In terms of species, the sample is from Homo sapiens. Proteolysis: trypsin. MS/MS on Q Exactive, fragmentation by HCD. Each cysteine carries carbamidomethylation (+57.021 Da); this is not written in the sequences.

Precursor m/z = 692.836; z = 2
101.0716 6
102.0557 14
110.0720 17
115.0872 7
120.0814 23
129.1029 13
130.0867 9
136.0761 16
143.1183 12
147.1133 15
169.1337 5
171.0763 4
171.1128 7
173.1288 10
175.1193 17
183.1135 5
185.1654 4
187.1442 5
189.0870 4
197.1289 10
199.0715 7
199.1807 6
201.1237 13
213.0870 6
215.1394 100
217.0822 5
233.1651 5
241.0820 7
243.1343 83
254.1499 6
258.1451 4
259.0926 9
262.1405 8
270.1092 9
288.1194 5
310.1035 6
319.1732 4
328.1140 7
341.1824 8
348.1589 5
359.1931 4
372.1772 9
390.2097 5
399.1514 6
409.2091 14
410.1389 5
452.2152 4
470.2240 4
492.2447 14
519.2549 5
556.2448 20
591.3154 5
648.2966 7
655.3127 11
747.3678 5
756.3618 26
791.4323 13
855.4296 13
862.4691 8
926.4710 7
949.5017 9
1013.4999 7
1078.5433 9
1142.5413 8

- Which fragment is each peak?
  {"y1 +K": 147.1133, "y2 +D": 262.1405, "y3 +F": 409.2091, "y4 +M[Oxidation]": 556.2448, "y5 +V": 655.3127, "y6 +T": 756.3618, "y7 +V": 855.4296, "y8 +A": 926.4710, "y9 +S": 1013.4999, "y10 +E": 1142.5413, "b2 +LE": 243.1343, "b3 +E": 372.1772, "y1-H2O": 129.1029, "y1-NH3": 130.0867, "y4-CH4SO": 492.2447, "y5-CH4SO": 591.3154, "y7-CH4SO": 791.4323, "y8-CH4SO": 862.4691, "y9-CH4SO": 949.5017, "y10-CH4SO": 1078.5433, "a2": 215.1394, "int. AV-CO": 143.1183, "int. AV": 171.1128, "int. VT-CO": 173.1288, "int. VT-H2O": 183.1135, "int. ES-CO": 189.0870, "int. ES-H2O": 199.0715, "int. VT": 201.1237, "int. ES": 217.0822, "int. EE-H2O": 241.0820, "int. SAV": 258.1451, "int. EE": 259.0926, "int. ESA-H2O": 270.1092, "int. ESA": 288.1194, "int. TVM[Oxidation]": 348.1589, "int. SAVT": 359.1931, "int. M[Oxidation]FD": 410.1389, "immonium E": 102.0557, "immonium F": 120.0814}

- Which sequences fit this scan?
  LEESAVTVM[Oxidation]FDK
Posterior probability: 0.99

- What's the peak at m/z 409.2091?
  The peak at m/z 409.2091 comes from y3, that is, the last 3 residues (FDK), charge 1+.

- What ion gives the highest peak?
  What appears at m/z 215.1394 is a2, namely the first 2 residues (LE), charge 1+, minus CO.

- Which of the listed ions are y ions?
  y1, y2, y3, y4, y5, y6, y7, y8, y9 and y10.